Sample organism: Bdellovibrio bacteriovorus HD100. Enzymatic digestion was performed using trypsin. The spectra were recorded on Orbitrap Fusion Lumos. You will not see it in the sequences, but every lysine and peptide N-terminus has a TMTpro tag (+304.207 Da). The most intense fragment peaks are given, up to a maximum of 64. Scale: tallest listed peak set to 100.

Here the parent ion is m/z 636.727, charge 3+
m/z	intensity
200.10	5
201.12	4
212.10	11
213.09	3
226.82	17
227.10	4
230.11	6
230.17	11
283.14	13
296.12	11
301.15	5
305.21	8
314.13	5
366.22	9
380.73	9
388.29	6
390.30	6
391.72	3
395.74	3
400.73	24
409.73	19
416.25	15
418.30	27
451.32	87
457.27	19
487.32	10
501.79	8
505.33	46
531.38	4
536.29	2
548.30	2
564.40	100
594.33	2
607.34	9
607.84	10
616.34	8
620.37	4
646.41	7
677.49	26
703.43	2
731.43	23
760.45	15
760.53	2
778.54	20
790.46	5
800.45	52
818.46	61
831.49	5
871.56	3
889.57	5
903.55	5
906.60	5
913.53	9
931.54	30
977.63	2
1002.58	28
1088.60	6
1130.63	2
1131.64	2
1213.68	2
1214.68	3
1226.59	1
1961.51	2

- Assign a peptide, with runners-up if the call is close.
  ISPESLAQTLLK
How sure: secure

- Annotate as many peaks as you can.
  451.32 y1, 564.40 y2, 677.49 y3, 778.54 y4, 906.60 y5, 977.63 y6, 418.30 b1, 505.33 b2, 731.43 b4, 818.46 b5, 931.54 b6, 1002.58 b7, 1130.63 b8, 760.53 y4-H2O, 889.57 y5-NH3, 487.32 b2-H2O, 800.45 b5-H2O, 913.53 b6-H2O, 1213.68 b9-H2O, 390.30 a1, 703.43 a4, 790.46 a5, 903.55 a6, 200.10 int(AQ), 201.12 int(SL), 212.10 int(QT-H2O), 227.10 int(PE), 230.11 int(QT), 283.14 int(AQT-H2O), 296.12 int(SPE-H2O), 301.15 int(AQT), 314.13 int(SPE), 305.21 intact tag, 1131.64 b8 M+1

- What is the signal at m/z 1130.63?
  Peak at m/z 1130.63, assigned b8: the first 8 residues (ISPESLAQ), charge 1+.

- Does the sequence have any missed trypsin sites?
  Count: 0.

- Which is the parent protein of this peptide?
  N-acetyltransferase domain-containing protein (Bd1664, Q6MMG7), residues 41 to 52.